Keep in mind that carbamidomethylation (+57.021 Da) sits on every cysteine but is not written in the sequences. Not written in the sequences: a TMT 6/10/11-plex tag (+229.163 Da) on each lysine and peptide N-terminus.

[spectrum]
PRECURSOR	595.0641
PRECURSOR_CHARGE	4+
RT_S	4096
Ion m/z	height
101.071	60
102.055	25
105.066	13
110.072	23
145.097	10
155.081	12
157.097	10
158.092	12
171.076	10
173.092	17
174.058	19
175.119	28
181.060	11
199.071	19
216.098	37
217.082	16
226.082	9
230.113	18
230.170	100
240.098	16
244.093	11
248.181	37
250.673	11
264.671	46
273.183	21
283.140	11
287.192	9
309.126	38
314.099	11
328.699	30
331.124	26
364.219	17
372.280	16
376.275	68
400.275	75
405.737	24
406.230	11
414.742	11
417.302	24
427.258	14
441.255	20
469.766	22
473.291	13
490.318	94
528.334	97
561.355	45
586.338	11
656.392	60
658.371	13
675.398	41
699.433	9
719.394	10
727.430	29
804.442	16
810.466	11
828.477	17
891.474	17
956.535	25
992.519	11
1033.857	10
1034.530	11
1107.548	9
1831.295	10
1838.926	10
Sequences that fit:
- GIQQATAGVSQDTSENANK	99%
Mods: only the fixed ones
Chemical formula: C92[13C]8H167N27[15N]2O37
Theoretical neutral mass: 2376.2287 Da
Mass error: -0.6 ppm
Matched intensity: 65%
Backbone bonds with an ion: 15 of 18
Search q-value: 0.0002
Source protein: Glucocorticoid receptor (Nr3c1, P06537)
Species: Mus musculus
Precursor neutral mass: 2376.227 Da
Stretches of unproven order: A7-G8, V9-Q11
Labelled peaks: 230.170 -> tag ion, 528.334 -> b_3, 490.318 -> y_2, 400.275 -> b_2, 376.275 -> y_1, 101.071 -> immonium Q, 656.392 -> b_4, 561.355 -> y_3, 675.398 -> y_4, 216.098 -> internal SQ, 727.430 -> b_5, 331.124 -> internal SQD, 102.055 -> immonium E, 956.535 -> b_8, 199.071 -> internal DT-H2O, 230.113 -> internal TAG, 891.474 -> y_6, 828.477 -> b_6, 173.092 -> internal AT, 804.442 -> y_5, 372.280 -> a_2, 217.082 -> internal DT, 658.371 -> y_4-NH3, 473.291 -> y_2-NH3, 155.081 -> internal AT-H2O, 244.093 -> internal QD, 810.466 -> b_6-H2O, 992.519 -> y_7, 157.097 -> internal GV, 145.097 -> internal AT-CO, 287.192 -> b_1, 1107.548 -> y_8, 699.433 -> a_5

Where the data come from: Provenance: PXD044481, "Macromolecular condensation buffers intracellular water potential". Species: Mus musculus. Sample conditions: material: primary lung fibroblasts; tmt channels: control, hypoosmotic, hyperosmotic, low temperature, high temperature (duplicates) mixed in one run. The peptides result from digestion with trypsin. Fragment spectra were generated by HCD and measured on Q Exactive.